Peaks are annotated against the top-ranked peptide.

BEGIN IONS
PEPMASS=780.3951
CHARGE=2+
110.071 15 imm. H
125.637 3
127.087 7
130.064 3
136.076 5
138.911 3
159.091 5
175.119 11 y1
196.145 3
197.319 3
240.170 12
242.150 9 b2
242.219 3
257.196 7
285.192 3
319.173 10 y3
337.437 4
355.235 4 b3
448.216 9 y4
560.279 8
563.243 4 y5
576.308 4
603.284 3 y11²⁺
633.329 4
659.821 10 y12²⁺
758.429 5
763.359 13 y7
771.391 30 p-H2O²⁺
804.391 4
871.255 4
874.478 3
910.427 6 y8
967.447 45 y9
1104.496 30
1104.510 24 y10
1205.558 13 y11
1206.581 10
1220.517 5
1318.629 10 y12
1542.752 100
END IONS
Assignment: QLLTHGFTVDESGR, 99%
Chemical formula: C67H106N20O23
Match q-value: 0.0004
From protein: Isoleucine--tRNA ligase (ileS, Q9HVM4)
Taxon: Pseudomonas aeruginosa

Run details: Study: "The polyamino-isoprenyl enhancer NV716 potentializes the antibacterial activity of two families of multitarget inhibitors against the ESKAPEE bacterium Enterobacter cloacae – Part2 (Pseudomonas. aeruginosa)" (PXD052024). Material from Pseudomonas aeruginosa BWHPSA046 was analysed. Conditions of this sample: strain: PAO1; material: total cell lysate; extract: streptavidin enrichment of desthiobiotin-clicked proteins. The proteins were cleaved with trypsin. Data acquired on Q Exactive Plus. Processing: isotope clusters collapsed and converted to charge 1; other peaks left as measured.